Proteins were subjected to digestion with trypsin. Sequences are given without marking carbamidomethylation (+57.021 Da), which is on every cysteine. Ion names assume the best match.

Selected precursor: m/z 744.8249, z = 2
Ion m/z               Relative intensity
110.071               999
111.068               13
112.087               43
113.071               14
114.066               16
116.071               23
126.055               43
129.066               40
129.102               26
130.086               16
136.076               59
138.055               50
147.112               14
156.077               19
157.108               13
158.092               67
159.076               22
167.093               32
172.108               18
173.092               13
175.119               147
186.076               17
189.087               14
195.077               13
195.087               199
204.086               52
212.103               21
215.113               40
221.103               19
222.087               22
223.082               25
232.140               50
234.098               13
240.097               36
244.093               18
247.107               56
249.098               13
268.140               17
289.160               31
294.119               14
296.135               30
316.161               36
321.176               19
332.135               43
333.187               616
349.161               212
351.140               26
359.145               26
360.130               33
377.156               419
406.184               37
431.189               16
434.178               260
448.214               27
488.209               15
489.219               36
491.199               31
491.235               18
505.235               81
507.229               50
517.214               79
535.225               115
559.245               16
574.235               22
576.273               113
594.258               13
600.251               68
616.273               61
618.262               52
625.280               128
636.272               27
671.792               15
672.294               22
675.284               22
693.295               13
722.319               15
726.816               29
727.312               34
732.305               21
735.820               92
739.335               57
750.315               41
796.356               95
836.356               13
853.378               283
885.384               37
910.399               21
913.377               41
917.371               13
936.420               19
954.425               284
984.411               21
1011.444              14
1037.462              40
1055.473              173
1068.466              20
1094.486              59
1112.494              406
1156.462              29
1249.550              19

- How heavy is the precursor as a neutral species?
  It is 1487.635 Da, since (m/z − 1.00728) × 2 gives that value.

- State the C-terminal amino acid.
  Arginine, written R.

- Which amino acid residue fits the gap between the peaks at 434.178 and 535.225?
  The gap amounts to 101.047; the matching residue is threonine (T) at residue mass 101.048.

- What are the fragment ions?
  y1 at 175.119, y2 at 232.140, y3 at 333.187, y4 at 448.214, y5 at 505.235, y6 at 576.273, y7 at 739.335, y8 at 796.356, y9 at 853.378, y10 at 954.425, y11 at 1055.473, y12 at 1112.494, y13 at 1249.550, y13(2+) at 625.280, b2 at 240.097, b3 at 377.156, b4 at 434.178, b5 at 535.225, b6 at 636.272, b7 at 693.295, b8 at 750.315, b9 at 913.377, b10 at 984.411, b12 at 1156.462, y1-H2O at 157.108, y1-NH3 at 158.092, y2-NH3 at 215.113, y3-NH3 at 316.161, y4-NH3 at 431.189, y5-NH3 at 488.209, y6-NH3 at 559.245, y9-NH3 at 836.356, y10-H2O at 936.420, y11-H2O at 1037.462, y12-H2O at 1094.486, y13-H2O(2+) at 616.273, b2-H2O at 222.087, b3-H2O at 359.145, b3-NH3 at 360.130, b5-H2O at 517.214, b6-H2O at 618.262, b7-H2O at 675.284, b8-H2O at 732.305, a2 at 212.103, a3 at 349.161, a4 at 406.184, a5 at 507.229, a8 at 722.319, a9 at 885.384, parent-H2O(2+) at 735.820, internal-AG at 129.066, internal-GT at 159.076, internal-HG-CO at 167.093, internal-HG at 195.087, internal-AGD at 244.093, internal-HGT at 296.135, immonium H at 110.071, immonium R-NH3 at 112.087, immonium Y at 136.076

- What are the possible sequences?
  (pyro)-QQHGTTGGYAGDTGR 99%

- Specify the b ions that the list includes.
  b2, b3, b4, b5, b6, b7, b8, b9, b10 and b12.

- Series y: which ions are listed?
  y1, y2, y3, y4, y5, y6, y7, y8, y9, y10, y11, y12 and y13.

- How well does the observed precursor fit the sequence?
  The deviation from the calculated m/z of 744.8267 is -2.5 ppm.

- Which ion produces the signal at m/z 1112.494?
  m/z 1112.494 corresponds to y12, i.e. the last 12 residues (GTTGGYAGDTGR), charge 1+.